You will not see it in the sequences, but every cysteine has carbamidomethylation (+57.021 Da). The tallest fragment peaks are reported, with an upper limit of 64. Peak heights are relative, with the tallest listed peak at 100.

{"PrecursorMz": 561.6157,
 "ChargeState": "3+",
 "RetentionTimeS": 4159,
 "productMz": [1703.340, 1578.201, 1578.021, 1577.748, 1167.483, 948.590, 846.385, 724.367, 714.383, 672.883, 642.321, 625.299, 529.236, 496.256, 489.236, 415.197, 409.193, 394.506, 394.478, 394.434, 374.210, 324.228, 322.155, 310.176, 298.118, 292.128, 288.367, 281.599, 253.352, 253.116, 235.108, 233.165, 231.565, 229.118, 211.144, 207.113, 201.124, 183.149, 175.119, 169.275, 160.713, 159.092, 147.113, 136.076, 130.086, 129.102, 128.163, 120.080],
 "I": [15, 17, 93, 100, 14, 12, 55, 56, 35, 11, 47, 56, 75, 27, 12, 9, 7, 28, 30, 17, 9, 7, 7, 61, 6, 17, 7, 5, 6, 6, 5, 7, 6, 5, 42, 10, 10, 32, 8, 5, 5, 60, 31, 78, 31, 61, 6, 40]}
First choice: LPIYDEDIVEWYK
Posterior probability: 99%
Mods: none
Theoretical neutral mass: 1681.8239 Da
Precursor mass error: +0.8 ppm
Share of listed intensity explained: 50%
Bonds covered: 8 of 12
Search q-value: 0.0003
Neutral mass: 1681.825 Da
What each peak is: 129.102 [y1-H2O], 130.086 [y1-NH3], 136.076 [immonium Y], 147.113 [y1], 159.092 [immonium W], 183.149 [a2], 201.124 [int DI-CO], 211.144 [b2], 229.118 [int DI], 310.176 [y2], 324.228 [b3], 374.210 [int PIY], 415.197 [int VEW], 489.236 [int PIYD], 496.256 [y3], 625.299 [y4], 724.367 [y5], 846.385 [b7]

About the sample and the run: The sample was sourced from Schistosoma mansoni. Sample conditions: material: esophageal fragment; time: adult, 45 days after mouse infection. Digested with trypsin.